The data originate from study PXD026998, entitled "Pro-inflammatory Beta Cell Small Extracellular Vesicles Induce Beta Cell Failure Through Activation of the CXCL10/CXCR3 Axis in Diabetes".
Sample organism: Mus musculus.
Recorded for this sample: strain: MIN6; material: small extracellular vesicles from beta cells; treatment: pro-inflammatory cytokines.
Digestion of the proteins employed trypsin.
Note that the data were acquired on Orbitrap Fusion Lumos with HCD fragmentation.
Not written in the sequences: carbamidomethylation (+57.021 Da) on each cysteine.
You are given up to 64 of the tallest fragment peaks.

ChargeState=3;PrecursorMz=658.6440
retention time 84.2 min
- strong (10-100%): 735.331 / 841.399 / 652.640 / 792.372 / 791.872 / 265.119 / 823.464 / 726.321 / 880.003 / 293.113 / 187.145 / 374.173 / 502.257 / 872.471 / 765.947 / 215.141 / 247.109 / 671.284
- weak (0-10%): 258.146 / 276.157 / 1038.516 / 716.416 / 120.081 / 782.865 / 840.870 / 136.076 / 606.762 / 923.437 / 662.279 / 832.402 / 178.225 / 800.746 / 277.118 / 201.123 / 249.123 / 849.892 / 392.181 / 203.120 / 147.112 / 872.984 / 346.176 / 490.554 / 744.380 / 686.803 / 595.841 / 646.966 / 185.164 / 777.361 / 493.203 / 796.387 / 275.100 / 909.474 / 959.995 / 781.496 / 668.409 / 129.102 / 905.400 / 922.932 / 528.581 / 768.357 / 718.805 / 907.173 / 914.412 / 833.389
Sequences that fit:
#1 EYVLPSFEVQLEPEEK + a potassium ion in place of a proton (+37.956 Da) (site open): very likely, 90%
Source protein: Complement C3 (C3, Q2UVX4)
Residues: 225-240
Taxon: Bos taurus
Observed mass: 1972.910 Da
Annotation:
Imm-F 120.08
y1-H2O 129.10
Imm-Y 136.08
y1 147.11
y2-H2O 258.15
a2 265.12
b2-H2O 275.10
y2 276.16
b2 293.11
b3-H2O 374.17
b3 392.18
y4 502.26
p-H2O+++ 652.64
y11++ 686.80
y12-H2O++ 726.32
y12++ 735.33
y6 744.38
y13-H2O++ 782.87
y13++ 791.87
y13++ iso1 792.37
y14-H2O++ 832.40
y14++ 841.40
y15-NH3++ 914.41
y15++ 922.93
y15++ iso1 923.44